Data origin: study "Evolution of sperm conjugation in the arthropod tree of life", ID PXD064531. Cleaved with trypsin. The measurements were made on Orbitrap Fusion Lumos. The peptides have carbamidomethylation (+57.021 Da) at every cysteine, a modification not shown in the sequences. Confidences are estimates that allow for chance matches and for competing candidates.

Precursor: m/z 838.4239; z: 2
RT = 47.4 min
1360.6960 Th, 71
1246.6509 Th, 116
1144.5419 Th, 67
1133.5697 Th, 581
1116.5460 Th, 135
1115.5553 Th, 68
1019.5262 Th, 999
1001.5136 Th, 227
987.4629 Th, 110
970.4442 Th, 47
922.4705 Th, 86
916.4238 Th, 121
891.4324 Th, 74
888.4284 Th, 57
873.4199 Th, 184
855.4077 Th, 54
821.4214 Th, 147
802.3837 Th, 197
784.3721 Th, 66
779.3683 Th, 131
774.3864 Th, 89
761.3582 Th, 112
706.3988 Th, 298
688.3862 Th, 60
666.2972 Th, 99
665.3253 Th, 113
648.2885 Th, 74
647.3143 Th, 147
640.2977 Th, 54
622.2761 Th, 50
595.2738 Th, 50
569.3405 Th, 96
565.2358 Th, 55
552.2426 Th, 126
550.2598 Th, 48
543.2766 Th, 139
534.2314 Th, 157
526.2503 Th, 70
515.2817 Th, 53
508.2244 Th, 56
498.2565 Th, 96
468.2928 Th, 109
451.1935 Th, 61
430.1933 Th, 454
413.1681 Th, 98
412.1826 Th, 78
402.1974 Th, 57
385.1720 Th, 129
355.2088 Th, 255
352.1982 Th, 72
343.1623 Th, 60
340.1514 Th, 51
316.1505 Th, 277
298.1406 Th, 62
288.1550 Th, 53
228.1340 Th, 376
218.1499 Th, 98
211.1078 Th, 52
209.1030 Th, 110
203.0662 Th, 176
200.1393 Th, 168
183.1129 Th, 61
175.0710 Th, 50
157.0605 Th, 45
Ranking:
1. SDLNINPTDHTIHAK [very strong]
Mods: none
Formula: C71H114N22O25
Precursor error: +0.4 ppm
Matched intensity: 72%
Bond coverage: 12 of 14
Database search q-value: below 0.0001
Neutral mass: 1674.833 Da
Order not shown by the fragments: S1-D2, A14-K15
Fragment matches:
1360.6960 Th, 71 "y12"
1246.6509 Th, 116 "y11"
1144.5419 Th, 67 "unknown"
1133.5697 Th, 581 "y10"
1116.5460 Th, 135 "y10-NH3"
1115.5553 Th, 68 "y10-H2O"
1019.5262 Th, 999 "y9"
1001.5136 Th, 227 "y9-H2O"
987.4629 Th, 110 "unknown"
970.4442 Th, 47 "b9"
922.4705 Th, 86 "y8"
916.4238 Th, 121 "unknown"
891.4324 Th, 74 "unknown"
888.4284 Th, 57 "unknown"
873.4199 Th, 184 "unknown"
855.4077 Th, 54 "unknown"
821.4214 Th, 147 "y7"
802.3837 Th, 197 "unknown"
784.3721 Th, 66 "unknown"
779.3683 Th, 131 "unknown"
774.3864 Th, 89 "unknown"
761.3582 Th, 112 "unknown"
706.3988 Th, 298 "y6"
688.3862 Th, 60 "y6-H2O"
666.2972 Th, 99 "unknown"
665.3253 Th, 113 "internal PTDHTI"
648.2885 Th, 74 "unknown"
647.3143 Th, 147 "unknown"
640.2977 Th, 54 "b6-NH3"
622.2761 Th, 50 "unknown"
595.2738 Th, 50 "unknown"
569.3405 Th, 96 "y5"
565.2358 Th, 55 "unknown"
552.2426 Th, 126 "internal PTDHT"
550.2598 Th, 48 "unknown"
543.2766 Th, 139 "b5"
534.2314 Th, 157 "unknown"
526.2503 Th, 70 "b5-NH3"
515.2817 Th, 53 "a5"
508.2244 Th, 56 "unknown"
498.2565 Th, 96 "unknown"
468.2928 Th, 109 "y4"
451.1935 Th, 61 "internal PTDH"
430.1933 Th, 454 "b4"
413.1681 Th, 98 "b4-NH3"
412.1826 Th, 78 "b4-H2O"
402.1974 Th, 57 "a4"
385.1720 Th, 129 "unknown"
355.2088 Th, 255 "y3"
352.1982 Th, 72 "internal HTI"
343.1623 Th, 60 "internal DLN"
340.1514 Th, 51 "unknown"
316.1505 Th, 277 "b3"
298.1406 Th, 62 "b3-H2O"
288.1550 Th, 53 "a3"
228.1340 Th, 376 "internal LN"
218.1499 Th, 98 "y2"
211.1078 Th, 52 "unknown"
209.1030 Th, 110 "internal HA"
203.0662 Th, 176 "b2"
200.1393 Th, 168 "y2-H2O"
183.1129 Th, 61 "unknown"
175.0710 Th, 50 "a2"
157.0605 Th, 45 "unknown"